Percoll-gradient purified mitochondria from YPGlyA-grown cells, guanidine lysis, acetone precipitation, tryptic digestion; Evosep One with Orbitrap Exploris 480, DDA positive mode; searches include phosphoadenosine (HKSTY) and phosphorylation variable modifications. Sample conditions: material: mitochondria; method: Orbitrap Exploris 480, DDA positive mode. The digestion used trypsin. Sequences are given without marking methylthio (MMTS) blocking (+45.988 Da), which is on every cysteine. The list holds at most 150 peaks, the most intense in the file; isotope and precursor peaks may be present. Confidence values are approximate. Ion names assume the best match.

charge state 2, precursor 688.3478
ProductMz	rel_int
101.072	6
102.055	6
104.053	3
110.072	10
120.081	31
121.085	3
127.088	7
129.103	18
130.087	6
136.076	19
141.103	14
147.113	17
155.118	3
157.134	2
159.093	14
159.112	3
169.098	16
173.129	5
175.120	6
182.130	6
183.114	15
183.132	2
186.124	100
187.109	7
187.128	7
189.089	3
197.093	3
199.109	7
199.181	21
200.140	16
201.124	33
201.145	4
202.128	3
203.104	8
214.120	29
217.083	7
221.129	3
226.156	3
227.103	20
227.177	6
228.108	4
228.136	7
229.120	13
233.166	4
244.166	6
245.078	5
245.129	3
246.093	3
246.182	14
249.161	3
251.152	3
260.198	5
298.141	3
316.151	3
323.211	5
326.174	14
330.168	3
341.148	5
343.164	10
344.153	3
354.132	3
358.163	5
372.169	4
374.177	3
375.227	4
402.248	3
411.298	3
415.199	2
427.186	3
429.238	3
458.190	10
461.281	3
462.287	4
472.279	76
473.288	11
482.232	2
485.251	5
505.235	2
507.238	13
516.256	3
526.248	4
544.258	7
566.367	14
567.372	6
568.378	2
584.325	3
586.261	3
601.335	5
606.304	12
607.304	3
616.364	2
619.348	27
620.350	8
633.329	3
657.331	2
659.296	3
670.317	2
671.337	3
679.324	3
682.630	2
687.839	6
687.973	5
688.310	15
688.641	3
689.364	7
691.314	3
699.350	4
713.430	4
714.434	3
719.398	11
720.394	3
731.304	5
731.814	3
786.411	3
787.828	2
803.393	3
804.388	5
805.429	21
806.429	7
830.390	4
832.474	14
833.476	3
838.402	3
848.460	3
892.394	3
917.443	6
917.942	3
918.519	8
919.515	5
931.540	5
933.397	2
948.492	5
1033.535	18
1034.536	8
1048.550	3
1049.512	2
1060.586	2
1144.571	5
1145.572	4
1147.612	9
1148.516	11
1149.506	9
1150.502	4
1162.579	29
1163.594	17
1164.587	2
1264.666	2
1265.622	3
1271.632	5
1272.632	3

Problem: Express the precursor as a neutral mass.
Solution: 1374.681 Da = 2 × (m/z − 1.00728).

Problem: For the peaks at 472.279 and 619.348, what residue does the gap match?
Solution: Spacing 147.069 -> phenylalanine (F), residue mass 147.068.

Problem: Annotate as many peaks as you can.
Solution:
147.113 → y1
246.182 → y2
375.227 → y3
472.279 → y4
619.348 → y5
805.429 → y6
918.519 → y7
1033.535 → y8
1162.579 → y9
214.120 → b2
343.164 → b3
458.190 → b4
129.103 → y1-H2O
130.087 → y1-NH3
601.335 → y5-H2O
1144.571 → y9-H2O
197.093 → b2-NH3
186.124 → a2
199.109 → int PE-CO
201.124 → int VE-CO
217.083 → int ED-CO
227.103 → int PE
229.120 → int VE
245.078 → int ED
245.129 → int FP
326.174 → int PEV
358.163 → int EDL
415.199 → int DLW
102.055 → imm. E
120.081 → imm. F
159.093 → imm. W
121.085 → imm. F iso1
187.128 → a2 iso1
202.128 → int VE-CO iso1
228.108 → int PE iso1
620.350 → y5 iso1
806.429 → y6 iso1
919.515 → y7 iso1
1034.536 → y8 iso1
1145.572 → y9-H2O iso1

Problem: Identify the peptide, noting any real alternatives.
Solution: NVEDLWFPEVK (confidence 0.99)

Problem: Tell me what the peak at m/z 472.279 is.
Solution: m/z 472.279: y4, the last 4 residues (PEVK), charge 1+.

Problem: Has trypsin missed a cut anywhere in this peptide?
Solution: None.

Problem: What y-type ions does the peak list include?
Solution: y1, y2, y3, y4, y5, y6, y7, y8 and y9.